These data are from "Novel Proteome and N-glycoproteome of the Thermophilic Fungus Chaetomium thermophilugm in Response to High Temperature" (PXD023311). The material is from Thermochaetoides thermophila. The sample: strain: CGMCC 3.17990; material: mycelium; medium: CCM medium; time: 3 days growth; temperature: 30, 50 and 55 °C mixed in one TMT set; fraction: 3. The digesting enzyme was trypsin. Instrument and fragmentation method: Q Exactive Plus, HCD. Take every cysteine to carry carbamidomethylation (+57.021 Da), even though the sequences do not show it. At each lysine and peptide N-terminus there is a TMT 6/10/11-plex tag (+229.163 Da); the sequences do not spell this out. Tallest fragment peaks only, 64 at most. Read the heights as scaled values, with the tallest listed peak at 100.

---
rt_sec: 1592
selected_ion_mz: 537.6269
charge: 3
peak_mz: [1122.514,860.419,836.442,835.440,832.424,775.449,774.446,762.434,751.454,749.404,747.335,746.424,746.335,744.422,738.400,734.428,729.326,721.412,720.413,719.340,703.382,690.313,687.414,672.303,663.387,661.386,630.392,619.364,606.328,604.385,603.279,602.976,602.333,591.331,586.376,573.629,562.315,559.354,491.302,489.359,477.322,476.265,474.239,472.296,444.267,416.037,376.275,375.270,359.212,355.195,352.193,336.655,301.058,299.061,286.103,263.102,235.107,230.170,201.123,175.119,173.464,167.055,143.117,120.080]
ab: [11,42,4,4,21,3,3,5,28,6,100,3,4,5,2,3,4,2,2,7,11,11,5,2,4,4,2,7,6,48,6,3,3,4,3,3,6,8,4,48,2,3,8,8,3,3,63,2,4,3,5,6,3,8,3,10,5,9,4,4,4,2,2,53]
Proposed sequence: EDESGIFDIK, confident, 99%
PTMs: only the fixed ones
Elemental formula: C66[13C]8H117N13[15N]2O24
Mass error: -1.0 ppm
Share of listed intensity explained: 73%
Bond coverage: 9 of 9
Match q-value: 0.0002
Ions assigned: 376.275 = y1; 489.359 = y2; 604.385 = y3; 751.454 = y4; 359.212 = b1; 474.239 = b2; 603.279 = b3; 690.313 = b4; 747.335 = b5; 860.419 = b6; 1122.514 = b8; 586.376 = y3-H2O; 734.428 = y4-NH3; 672.303 = b4-H2O; 729.326 = b5-H2O; 719.340 = a5; 832.424 = a6; 235.107 = int FD-CO; 263.102 = int FD; 120.080 = imm F; 230.170 = tag ion
Probably co-isolated: ELFTDSGAGTLIR, 3+, precursor 536.96. Ions: 175.119 = y1; 472.296 = b2; 559.354 = y5; 619.364 = b3; 630.392 = y6; 687.414 = y7; 720.413 = b4; 774.446 = y8; 835.440 = b5